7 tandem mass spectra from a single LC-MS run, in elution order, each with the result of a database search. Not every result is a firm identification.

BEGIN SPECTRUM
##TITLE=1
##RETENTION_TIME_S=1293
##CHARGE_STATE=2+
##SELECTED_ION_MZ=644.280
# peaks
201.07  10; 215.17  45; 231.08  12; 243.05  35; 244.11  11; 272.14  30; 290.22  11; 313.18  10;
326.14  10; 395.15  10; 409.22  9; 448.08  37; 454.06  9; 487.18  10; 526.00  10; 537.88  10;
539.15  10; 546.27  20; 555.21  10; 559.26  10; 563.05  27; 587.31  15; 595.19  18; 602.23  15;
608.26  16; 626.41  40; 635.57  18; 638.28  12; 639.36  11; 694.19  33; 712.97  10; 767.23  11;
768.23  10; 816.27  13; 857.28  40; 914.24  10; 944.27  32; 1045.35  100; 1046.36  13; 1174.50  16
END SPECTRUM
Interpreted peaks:
ion	m/z
y2 +N(+0.98)R	290.22
y4 +GT	448.08
y5 +D	563.05
y6 +M	694.19
y7 +Y	857.28
y8 +S	944.27
y9 +T	1045.35
y10 +E	1174.50
b2 +IE	243.05
y2-H2O	272.14
b3-H2O	326.14
a2	215.17
y9 isotope	1046.36
Match: IETSYMDGTN(+0.98)R - 98%
Species: Homo sapiens
Measured neutral mass: 1286.545 Da
Stretches of unproven order: G8-T9, N10-R11

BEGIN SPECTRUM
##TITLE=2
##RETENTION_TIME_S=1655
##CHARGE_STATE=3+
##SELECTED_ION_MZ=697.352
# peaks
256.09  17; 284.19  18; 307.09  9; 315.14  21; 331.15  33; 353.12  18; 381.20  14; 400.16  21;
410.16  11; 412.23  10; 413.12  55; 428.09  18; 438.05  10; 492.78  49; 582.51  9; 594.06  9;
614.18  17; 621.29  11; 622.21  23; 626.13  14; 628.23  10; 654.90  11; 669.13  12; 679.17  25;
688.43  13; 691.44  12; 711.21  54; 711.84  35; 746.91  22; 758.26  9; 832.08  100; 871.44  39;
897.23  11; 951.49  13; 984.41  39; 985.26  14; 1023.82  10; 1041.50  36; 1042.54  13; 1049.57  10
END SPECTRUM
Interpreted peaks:
ion	m/z
y9++	412.23
b4	381.20
a3	256.09
y2 or b3	284.19
b5 or y4	438.05
Match: EGPPGRTGQ(+0.98)KGSLGEAGAPGHK picked at isotope +1 - 25%; alternatively EGPPGRTGQKGSLGEAGAPGHK picked at isotope +2 - 10%; alternatively none of these - 65%
Deamidation and a 13C precursor both add about 1 Da.
Measured neutral mass: 2089.034 Da (M+1 peak)

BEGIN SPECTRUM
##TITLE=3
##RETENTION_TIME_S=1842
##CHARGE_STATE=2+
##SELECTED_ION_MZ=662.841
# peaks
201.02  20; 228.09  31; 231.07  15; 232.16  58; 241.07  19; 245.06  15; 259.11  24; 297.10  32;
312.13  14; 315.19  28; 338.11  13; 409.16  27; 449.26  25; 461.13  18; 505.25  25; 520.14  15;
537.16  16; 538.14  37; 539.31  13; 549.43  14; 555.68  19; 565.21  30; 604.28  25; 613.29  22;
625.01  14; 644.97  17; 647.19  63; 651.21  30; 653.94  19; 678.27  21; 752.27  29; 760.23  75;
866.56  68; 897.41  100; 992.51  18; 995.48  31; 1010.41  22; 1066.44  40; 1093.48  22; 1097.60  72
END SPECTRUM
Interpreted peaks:
ion	m/z
y2 +GR	232.16
y4 +NN(+0.98)	461.13
y5 +W	647.19
y6 +L	760.23
y7 +H	897.41
y7++	449.26
y8 +L	1010.41
y9 +S	1097.60
y9++	549.43
y10++ +Q	613.29
b2 +VQ	228.09
b3 +S	315.19
b5 +LH	565.21
b6 +L	678.27
b9 +WNN(+0.98)	1093.48
y10-H2O++	604.28
b3-H2O	297.10
parent-H2O++	653.94
Match: VQSLHLWNN(+0.98)GR - 99%
Species: Homo sapiens
Measured neutral mass: 1323.667 Da
Stretches of unproven order: N8-N9, G10-R11

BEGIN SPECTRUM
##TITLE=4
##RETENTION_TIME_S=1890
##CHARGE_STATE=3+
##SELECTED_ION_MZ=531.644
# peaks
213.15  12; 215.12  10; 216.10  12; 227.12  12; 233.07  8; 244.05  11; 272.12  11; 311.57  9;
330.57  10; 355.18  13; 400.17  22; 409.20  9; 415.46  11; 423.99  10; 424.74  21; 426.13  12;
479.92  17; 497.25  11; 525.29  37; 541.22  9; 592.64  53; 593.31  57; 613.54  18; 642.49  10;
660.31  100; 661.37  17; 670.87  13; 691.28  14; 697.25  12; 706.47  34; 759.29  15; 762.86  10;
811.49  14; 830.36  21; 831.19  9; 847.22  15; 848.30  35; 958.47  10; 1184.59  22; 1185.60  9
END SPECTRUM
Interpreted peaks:
ion	m/z
y3 +PQR	400.17
y5 +PY	660.31
y5++	330.57
y6 +V	759.29
y7 +A	830.36
y8 +K	958.47
y8++	479.92
y10 +PQ(+0.98)	1184.59
y10++	593.31
y11++ +V	642.49
y12++ +P	691.28
b2 +VL	213.15
b4 +PV	409.20
parent-H2O+++	525.29
y5 isotope	661.37
y7 isotope	831.19
y10 isotope	1185.60
Match: VLPVPQ(+0.98)KAVPYPQR - 95%
Species: Bos taurus
Measured neutral mass: 1591.910 Da
Stretches of unproven order: V1-L2, P5-Q6, P10-Y11, P12-R14

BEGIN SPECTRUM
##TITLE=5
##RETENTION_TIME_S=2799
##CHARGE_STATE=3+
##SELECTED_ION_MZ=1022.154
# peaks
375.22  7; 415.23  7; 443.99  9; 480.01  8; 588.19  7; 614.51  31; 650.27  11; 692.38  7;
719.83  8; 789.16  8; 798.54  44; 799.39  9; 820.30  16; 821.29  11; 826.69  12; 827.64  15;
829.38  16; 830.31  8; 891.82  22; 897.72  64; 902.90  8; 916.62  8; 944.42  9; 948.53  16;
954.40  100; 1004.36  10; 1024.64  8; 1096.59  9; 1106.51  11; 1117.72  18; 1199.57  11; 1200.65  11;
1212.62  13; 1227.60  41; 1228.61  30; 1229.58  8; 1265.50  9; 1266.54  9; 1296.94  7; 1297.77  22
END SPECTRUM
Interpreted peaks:
ion	m/z
y6	692.38
y7 +H	829.38
y7++	415.23
y8 +D	944.42
y11 +PSV	1227.60
y11++	614.51
y15++	798.54
y16++ +G	826.69
y22++	1106.51
y26++	1296.94
y27+++ +P	897.72
y28+++ +G	916.62
y29+++ +P(+15.99)	954.40
b11	1024.64
b14 +PGS	1265.50
y7 isotope	830.31
y11 isotope	1228.61
Match: GFP(+15.99)GPP(+15.99)GPDGLPGSM(+15.99)GP(+15.99)PGTPSVDHGFLVTR - 15%; alternatively GFP(+15.99)GPPGP(+15.99)DGLPGSM(+15.99)GPP(+15.99)GTPSVDHGFLVTR - 15%; alternatively GFP(+15.99)GPPGPDGLP(+15.99)GSM(+15.99)GP(+15.99)PGTPSVDHGFLVTR - 5%; alternatively none of these - 65%
The peaks do not settle the modification site.
Measured neutral mass: 3063.440 Da

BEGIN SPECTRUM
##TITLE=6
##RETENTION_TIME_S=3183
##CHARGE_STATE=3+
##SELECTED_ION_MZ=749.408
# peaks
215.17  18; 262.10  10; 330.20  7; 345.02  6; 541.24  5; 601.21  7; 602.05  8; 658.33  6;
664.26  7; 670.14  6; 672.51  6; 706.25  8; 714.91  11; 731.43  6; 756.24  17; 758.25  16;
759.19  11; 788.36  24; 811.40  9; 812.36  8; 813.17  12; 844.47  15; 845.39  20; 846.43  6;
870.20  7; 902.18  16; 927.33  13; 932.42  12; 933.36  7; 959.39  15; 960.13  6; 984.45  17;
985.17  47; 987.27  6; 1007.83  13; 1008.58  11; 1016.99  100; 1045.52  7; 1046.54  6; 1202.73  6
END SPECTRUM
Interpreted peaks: none made
Match: unassigned
Measured neutral mass: 2245.202 Da

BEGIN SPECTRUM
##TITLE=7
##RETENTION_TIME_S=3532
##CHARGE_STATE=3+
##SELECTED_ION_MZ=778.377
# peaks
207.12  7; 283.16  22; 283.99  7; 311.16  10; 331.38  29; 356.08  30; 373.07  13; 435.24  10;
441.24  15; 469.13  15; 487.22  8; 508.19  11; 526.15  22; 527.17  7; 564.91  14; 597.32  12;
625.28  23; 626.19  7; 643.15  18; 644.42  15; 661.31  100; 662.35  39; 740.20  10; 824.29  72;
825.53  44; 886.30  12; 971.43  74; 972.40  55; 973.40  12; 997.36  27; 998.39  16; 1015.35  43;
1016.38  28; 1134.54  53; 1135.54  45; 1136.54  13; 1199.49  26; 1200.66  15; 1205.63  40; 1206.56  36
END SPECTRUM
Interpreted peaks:
ion	m/z
y3 +LFR	435.24
y5 +PE	661.31
y5++	331.38
y6 +Y	824.29
y7 +F	971.43
y8 +Y	1134.54
y9 +A	1205.63
b4	487.22
b8	886.30
b9 +E	1015.35
b9++	508.19
b10++ +L	564.91
b11 +A	1199.49
b3-H2O	356.08
b4-H2O	469.13
b5-H2O	526.15
b6-H2O	625.28
b7-H2O	740.20
b9-H2O or b17-H2O++	997.36
b5-H2O isotope	527.17
b6-H2O isotope	626.19
y5 isotope	662.35
y7 isotope	972.40
b9 isotope	1016.38
y8 isotope	1135.54
b11 isotope	1200.66
y9 isotope	1206.56
Match: EPM(+15.99)IGVN(+0.98)QELAYFYPELFR - 65%; alternatively EPM(+15.99)IGVNQ(+0.98)ELAYFYPELFR - 20%; alternatively EP(+15.99)MIGVNQ(+0.98)ELAYFYPELFR - 10%
The peaks do not settle the modification site.
Species: Bos taurus
Measured neutral mass: 2332.109 Da

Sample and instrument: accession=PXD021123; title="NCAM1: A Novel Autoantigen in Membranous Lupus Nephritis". Organism(s): Homo sapiens. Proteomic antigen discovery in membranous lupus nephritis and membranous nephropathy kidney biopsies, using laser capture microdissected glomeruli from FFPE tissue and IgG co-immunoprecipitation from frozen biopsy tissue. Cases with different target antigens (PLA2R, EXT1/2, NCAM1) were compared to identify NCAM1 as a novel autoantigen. Enzyme: trypsin. MS/MS on Orbitrap Fusion Lumos, fragmentation by HCD. Low-resolution MS/MS; allow 0.5 m/z on fragment masses.